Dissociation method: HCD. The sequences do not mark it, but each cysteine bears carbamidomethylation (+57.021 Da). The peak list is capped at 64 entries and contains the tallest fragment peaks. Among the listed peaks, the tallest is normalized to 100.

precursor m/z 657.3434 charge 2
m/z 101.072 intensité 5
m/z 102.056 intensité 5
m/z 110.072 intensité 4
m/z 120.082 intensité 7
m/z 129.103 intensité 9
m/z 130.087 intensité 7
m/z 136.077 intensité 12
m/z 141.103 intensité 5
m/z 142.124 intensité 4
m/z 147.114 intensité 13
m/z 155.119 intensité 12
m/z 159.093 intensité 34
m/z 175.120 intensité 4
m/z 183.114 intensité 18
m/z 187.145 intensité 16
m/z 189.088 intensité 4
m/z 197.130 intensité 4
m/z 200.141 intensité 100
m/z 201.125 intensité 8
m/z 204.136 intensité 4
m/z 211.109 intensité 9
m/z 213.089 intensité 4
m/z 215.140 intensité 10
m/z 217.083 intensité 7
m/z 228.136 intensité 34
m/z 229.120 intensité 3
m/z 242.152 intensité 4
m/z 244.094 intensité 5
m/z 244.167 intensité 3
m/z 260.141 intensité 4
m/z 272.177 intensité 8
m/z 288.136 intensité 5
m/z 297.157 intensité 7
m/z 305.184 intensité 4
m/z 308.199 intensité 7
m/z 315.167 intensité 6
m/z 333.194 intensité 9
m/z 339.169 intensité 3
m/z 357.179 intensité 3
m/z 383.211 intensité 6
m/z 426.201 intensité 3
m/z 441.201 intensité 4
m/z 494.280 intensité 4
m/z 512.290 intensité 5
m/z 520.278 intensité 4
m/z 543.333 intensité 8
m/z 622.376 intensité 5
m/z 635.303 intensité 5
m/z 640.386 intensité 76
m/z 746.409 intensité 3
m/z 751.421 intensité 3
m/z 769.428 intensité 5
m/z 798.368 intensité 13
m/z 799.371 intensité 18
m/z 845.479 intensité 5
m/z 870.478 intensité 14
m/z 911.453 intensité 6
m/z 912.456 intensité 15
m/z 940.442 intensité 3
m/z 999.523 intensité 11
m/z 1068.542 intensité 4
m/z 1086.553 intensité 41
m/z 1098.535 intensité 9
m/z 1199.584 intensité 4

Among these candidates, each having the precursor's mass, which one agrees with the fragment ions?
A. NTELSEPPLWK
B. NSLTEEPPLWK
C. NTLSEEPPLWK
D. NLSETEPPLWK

Candidate D.

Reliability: very strong
Assigned peaks: y1 = 147.114 | y2 = 333.194 | y4 = 543.333 | y5 = 640.386 | y6 = 769.428 | y7 = 870.478 | y8 = 999.523 | y9 = 1086.553 | b2 = 228.136 | b3 = 315.167 | y1-H2O = 129.103 | y1-NH3 = 130.087 | y6-H2O = 751.421 | y9-H2O = 1068.542 | b2-NH3 = 211.109 | b3-H2O = 297.157 | b4-H2O = 426.201 | a2 = 200.141 | int. LS-H2O = 183.114 | int. SE-CO = 189.088 | int. LS = 201.125 | int. SE = 217.083 | int. PPL = 308.199 | int. PPLW = 494.280 | Imm-E = 102.056 | Imm-W = 159.093